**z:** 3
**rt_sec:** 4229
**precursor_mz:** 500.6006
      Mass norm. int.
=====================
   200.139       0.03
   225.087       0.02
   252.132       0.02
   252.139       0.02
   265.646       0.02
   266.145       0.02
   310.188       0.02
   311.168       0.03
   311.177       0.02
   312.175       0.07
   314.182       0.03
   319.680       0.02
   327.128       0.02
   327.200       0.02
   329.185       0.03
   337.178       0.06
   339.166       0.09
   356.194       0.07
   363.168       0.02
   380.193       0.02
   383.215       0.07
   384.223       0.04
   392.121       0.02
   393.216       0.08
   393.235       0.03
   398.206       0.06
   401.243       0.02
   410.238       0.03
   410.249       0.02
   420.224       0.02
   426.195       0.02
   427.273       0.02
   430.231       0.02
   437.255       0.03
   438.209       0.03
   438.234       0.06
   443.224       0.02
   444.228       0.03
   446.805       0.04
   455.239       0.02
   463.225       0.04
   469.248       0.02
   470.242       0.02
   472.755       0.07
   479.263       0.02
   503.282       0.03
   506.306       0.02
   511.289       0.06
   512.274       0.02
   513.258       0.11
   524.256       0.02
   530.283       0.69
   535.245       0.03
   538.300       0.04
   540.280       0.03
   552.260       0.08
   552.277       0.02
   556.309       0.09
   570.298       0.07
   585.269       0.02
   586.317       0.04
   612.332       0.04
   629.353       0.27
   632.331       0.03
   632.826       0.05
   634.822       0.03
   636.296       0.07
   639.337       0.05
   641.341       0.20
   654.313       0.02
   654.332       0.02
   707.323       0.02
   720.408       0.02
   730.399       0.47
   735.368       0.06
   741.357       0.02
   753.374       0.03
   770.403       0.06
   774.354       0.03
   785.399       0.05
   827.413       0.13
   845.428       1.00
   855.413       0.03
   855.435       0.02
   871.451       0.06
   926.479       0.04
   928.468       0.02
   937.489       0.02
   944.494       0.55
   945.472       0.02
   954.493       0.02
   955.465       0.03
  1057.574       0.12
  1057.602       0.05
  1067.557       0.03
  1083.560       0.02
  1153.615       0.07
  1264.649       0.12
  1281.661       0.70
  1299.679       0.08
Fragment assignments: 265.646 y4++, 311.168 b3-H2O+, 312.175 y2+, 327.200 NIV internal, 329.185 b3+, 356.194 QNI internal, 383.215 y3+, 426.195 b4-NH3+, 443.224 b4+, 455.239 VFAH internal, 472.755 y8++, 512.274 y4-H2O+, 513.258 y4-NH3+, 530.283 y4+, 538.300 b5-H2O+, 556.309 b5+, 586.317 y10++, 612.332 y5-NH3+, 629.353 y5+, 641.341 y11-H2O++, 730.399 y6+, 753.374 b7-NH3+, 770.403 b7+, 827.413 y7-H2O+, 845.428 y7+, 871.451 b8+, 926.479 y8-H2O+, 944.494 y8+, 1057.574 y9+, 1153.615 y10-H2O+, 1281.661 y11-H2O+, 1299.679 y11+
Proposed sequence: TVQNIVDTVFAHR (very likely)
Modified residues: none
Monoisotopic mass: 1498.7892 Da
Share of listed intensity explained: 70%
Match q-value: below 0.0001
Protein: Innexin (inx, A0A813U2V5)

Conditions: This sample is of Adineta vaga origin. Sample conditions: material: whole animal soluble protein extract. Protease: trypsin. The peptides were measured on timsTOF Pro.